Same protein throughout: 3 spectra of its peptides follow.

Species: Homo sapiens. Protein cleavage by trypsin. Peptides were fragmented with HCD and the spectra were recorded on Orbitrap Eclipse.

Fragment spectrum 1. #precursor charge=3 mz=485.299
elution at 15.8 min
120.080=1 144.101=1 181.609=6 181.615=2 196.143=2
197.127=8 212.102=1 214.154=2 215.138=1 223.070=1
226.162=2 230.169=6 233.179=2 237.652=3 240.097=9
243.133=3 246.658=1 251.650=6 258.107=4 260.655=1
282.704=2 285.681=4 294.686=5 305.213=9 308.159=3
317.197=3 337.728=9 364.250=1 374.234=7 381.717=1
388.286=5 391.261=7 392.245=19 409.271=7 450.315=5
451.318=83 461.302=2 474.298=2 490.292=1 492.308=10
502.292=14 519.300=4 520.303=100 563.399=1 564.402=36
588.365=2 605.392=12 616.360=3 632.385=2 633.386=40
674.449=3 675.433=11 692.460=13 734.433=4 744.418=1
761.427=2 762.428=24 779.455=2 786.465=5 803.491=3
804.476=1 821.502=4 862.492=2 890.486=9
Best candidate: (tmtpro)-SQIEQLK(tmtpro) - secure
Marked peaks:
  215.14 int(IE-CO)
  226.16 y1(2+)
  240.10 int(EQ-H2O)
  243.13 int(IE)
  258.11 int(EQ)
  282.70 y2(2+)
  305.21 intact tag
  364.25 a1
  392.25 b1
  451.32 y1
  492.31 a2
  502.29 b2-H2O
  520.30 b2
  564.40 y2
  605.39 a3
  616.36 b3-NH3
  633.39 b3
  674.45 y3-H2O
  675.43 y3-NH3
  692.46 y3
  734.43 a4
  744.42 b4-H2O
  762.43 b4
  803.49 y4-H2O
  804.48 y4-NH3
  821.50 y4
  862.49 a5
  890.49 b5

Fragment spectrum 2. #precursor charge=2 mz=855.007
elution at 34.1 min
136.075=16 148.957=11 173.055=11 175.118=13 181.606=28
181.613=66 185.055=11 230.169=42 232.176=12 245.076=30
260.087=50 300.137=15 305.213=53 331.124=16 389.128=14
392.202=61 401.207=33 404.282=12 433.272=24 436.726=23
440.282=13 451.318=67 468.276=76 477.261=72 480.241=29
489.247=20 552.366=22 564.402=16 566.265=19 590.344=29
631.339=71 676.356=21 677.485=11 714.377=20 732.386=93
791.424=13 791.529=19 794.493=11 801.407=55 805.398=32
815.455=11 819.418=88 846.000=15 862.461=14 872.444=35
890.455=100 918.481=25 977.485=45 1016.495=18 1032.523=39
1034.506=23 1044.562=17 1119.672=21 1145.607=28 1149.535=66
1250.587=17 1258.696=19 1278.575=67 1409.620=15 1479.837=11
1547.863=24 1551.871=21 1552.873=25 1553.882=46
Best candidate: (tmtpro)-QNEELNLLK(tmtpro) - secure
Marked peaks:
  305.21 intact tag
  433.27 b1
  451.32 y1
  564.40 y2
  676.36 b3
  677.49 y3
  791.53 y4
  805.40 b4
  846.00 p-H2O(2+)
  918.48 b5
  1032.52 b6
  1145.61 b7
  1258.70 b8

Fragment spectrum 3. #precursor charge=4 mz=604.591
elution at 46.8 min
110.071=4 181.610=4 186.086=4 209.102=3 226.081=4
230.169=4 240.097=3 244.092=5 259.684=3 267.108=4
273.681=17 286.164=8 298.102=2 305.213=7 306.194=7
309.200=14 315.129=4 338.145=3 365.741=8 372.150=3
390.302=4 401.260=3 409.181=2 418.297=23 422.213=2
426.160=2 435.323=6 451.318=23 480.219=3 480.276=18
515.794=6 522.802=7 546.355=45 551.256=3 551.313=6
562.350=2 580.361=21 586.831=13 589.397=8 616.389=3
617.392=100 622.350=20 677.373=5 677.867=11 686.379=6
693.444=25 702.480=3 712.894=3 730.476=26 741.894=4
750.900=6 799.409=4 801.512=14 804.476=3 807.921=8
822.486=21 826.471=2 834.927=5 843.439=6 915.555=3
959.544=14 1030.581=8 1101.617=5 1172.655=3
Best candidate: (tmtpro)-LQALANEQAAAAHELEK(tmtpro) - secure
Marked peaks:
  110.07 imm H
  186.09 int(AN)
  209.10 int(AH)
  226.08 int(NE-H2O)
  244.09 int(NE)
  267.11 int(HE)
  305.21 intact tag
  315.13 int(ANE)
  338.15 int(AHE)
  372.15 int(NEQ)
  390.30 a1
  409.18 int(AAHE)
  418.30 b1
  451.32 y1
  480.28 y5(2+)
  515.79 y6(2+)
  546.36 b2
  551.31 y7(2+)
  562.35 y2-H2O
  580.36 y2
  586.83 y8(2+)
  589.40 a3
  617.39 b3
  622.35 y9(2+)
  677.37 y10-H2O(2+)
  677.87 y10-NH3(2+)
  686.38 y10(2+)
  693.44 y3
  702.48 a4
  730.48 b4
  741.89 y11-H2O(2+)
  750.90 y11(2+)
  799.41 y12-NH3(2+)
  801.51 b5
  804.48 y4-H2O
  807.92 y12(2+)
  822.49 y4
  834.93 y13-NH3(2+)
  843.44 y13(2+)
  915.56 b6
  959.54 y5
  1030.58 y6
  1101.62 y7
  1172.66 b8

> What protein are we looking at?
Kinectin (KTN1, Q86UP2).

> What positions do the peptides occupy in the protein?
LQALANEQAAAAHELEK (654-670), SQIEQLK (975-981), QNEELNLLK (1251-1259).

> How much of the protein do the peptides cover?
2% coverage, from 33 of 1357 residues.